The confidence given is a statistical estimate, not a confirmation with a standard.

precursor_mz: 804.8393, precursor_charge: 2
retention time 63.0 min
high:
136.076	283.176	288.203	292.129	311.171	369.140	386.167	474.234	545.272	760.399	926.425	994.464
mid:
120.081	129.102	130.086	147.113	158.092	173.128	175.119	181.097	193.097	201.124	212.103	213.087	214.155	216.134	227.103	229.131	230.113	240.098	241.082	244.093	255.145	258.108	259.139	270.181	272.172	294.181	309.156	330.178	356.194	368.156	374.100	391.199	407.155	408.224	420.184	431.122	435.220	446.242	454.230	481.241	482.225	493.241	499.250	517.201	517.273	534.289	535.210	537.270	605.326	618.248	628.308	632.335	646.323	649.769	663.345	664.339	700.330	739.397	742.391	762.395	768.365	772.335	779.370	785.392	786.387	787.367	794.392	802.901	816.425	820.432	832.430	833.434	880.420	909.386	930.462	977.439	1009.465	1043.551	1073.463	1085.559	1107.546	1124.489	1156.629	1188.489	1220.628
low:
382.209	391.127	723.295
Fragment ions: y1 +K 147.113, y2 +F 294.181, y3 +N 408.224, y4 +E 537.270, y5 +Y 700.330, y7 +PE 926.425, y8 +M[Oxidation] 1073.463, y9 +D 1188.489, b3 +AGY 292.129, b4 +Q 420.184, b5 +D 535.210, y1-18 129.102, y1-17 130.086, y3-17 391.199, y8-64 1009.465, y9-64 1124.489, y10-18^2 649.769, b5-18 517.201, b6-64 618.248, p-64^2 772.335, internal QDM[Oxidation] 391.127, internal YQD 407.155, F immonium 120.081, Y immonium 136.076
Proposed peptides:
1. AGYQDM[Oxidation]PEYENFK picked at isotope +1 (fairly confident, 90%)
Modified residues: oxidation on M6; Formula: C71H98N16O25S; Intensity explained: 29%; Observed mass: 1607.664 Da (M+1 peak)

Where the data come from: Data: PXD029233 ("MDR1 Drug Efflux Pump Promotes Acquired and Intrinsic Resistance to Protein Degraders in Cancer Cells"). This sample is of Homo sapiens origin. For digestion, trypsin was used. Precursors were fragmented using HCD.